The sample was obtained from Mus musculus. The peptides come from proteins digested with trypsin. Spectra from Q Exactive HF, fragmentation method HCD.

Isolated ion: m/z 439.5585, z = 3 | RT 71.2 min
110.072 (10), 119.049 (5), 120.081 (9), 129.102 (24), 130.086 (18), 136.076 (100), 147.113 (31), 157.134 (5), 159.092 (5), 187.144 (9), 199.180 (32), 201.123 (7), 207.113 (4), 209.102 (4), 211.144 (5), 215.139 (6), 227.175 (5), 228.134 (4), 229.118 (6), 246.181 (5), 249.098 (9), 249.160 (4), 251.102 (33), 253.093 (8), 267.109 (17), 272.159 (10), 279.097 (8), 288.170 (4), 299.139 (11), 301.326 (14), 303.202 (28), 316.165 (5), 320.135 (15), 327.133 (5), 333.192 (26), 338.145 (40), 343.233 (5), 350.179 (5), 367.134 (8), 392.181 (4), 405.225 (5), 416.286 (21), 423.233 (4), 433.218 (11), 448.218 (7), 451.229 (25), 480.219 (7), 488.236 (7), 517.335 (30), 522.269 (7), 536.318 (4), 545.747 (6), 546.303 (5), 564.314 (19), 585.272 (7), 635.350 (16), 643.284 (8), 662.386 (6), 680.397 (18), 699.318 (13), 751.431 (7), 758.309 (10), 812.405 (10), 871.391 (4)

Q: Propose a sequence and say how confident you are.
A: LLDYLNHDWK (confidence 99%)

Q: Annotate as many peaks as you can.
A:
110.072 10 Imm-H
119.049 5 ?
120.081 9 ?
129.102 24 y1-H2O
130.086 18 y1-NH3
136.076 100 Imm-Y
147.113 31 y1
157.134 5 ?
159.092 5 Imm-W
187.144 9 ?
199.180 32 a2
201.123 7 ?
207.113 4 ?
209.102 4 ?
211.144 5 ?
215.139 6 ?
227.175 5 b2
228.134 4 ?
229.118 6 ?
246.181 5 ?
249.098 9 ?
249.160 4 ?
251.102 33 ?
253.093 8 ?
267.109 17 ?
272.159 10 ?
279.097 8 ?
288.170 4 ?
299.139 11 ?
301.326 14 ?
303.202 28 ?
316.165 5 y2-NH3
320.135 15 ?
327.133 5 ?
333.192 26 y2
338.145 40 ?
343.233 5 ?
350.179 5 ?
367.134 8 internal-NHD
392.181 4 internal-LDY
405.225 5 ?
416.286 21 ?
423.233 4 ?
433.218 11 ?
448.218 7 y3
451.229 25 ?
480.219 7 internal-LNHD
488.236 7 y7++
517.335 30 ?
522.269 7 ?
536.318 4 ?
545.747 6 y8++
546.303 5 ?
564.314 19 ?
585.272 7 y4
635.350 16 ?
643.284 8 ?
662.386 6 ?
680.397 18 ?
699.318 13 y5
751.431 7 ?
758.309 10 ?
812.405 10 y6
871.391 4 ?
Likely co-fragmented peptide: EHALLAYTLGVK (3+, m/z 438.92): 246.181 = y2, 267.109 = b2, 303.202 = y3, 338.145 = b3, 416.286 = y4, 451.229 = b4, 517.335 = y5, 564.314 = b5, 635.350 = b6, 680.397 = y6, 751.431 = y7